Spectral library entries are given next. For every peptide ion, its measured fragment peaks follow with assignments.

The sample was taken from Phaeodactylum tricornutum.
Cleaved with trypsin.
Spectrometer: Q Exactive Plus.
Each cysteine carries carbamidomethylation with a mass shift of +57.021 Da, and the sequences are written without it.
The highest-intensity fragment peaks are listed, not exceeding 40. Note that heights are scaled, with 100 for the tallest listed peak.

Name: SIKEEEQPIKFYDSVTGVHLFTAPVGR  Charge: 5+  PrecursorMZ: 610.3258
214.63 50 y4^2+, 227.17 18, 228.13 14, 232.14 23 y2, 240.13 16
242.19 46 IK internal, 244.13 58, 251.10 16, 251.15 24 HL internal, 331.21 36 y3
395.20 24 TGVH internal, 428.26 94 y4, 458.26 15 b4, 499.29 41 y9^2+, 499.78 21
508.28 16, 577.32 17 y11^2+, 587.31 16 b5, 600.34 42 y6, 627.85 63 y12^2+
644.28 28, 665.34 14 b11^2+, 699.88 15, 700.37 16, 716.34 25 b6
747.41 100 y7, 756.41 16, 764.40 13 PIKFYD internal, 785.43 17, 844.41 33 b7
860.50 57 y8, 869.48 19, 924.49 17 y17-H2O^2+, 933.48 15 y17^2+, 936.50 15
949.52 33, 950.51 21, 993.49 15, 997.54 25 y9, 1054.54 15 b9
How sure: firm, 99%

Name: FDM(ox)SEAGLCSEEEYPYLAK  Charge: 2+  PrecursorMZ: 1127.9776
166.05 9, 175.12 5, 200.14 3 y2-H2O, 217.06 3 M(ox)S-H2O internal, 218.15 18 y2
233.13 9 YP-CO internal, 235.07 9 M(ox)S internal, 261.12 17 YP internal, 263.07 11 DM(ox) internal, 263.08 4
263.10 10 b2, 327.13 3, 331.23 20 y3, 346.14 4 b3-CH4SO, 364.11 5 M(ox)SE internal
374.20 15 PYL internal, 410.14 19 b3, 424.18 4 YPY internal, 445.24 11 PYLA internal, 479.15 10 b4-H2O
497.17 5 b4, 591.35 100 y5, 608.20 4 b5-H2O, 626.21 4 b5, 633.24 3 b6-CH4SO
635.19 3, 736.25 3 b7-H2O, 754.41 23 y6, 883.45 12 y7, 1012.49 10 y8
1088.02 5, 1088.52 18, 1141.54 5 y9, 1228.57 15 y10, 1383.62 3
1388.60 25 y11, 1558.71 24 y13, 1629.76 21, 1630.74 14, 1845.80 3 y16
How sure: firm, 99%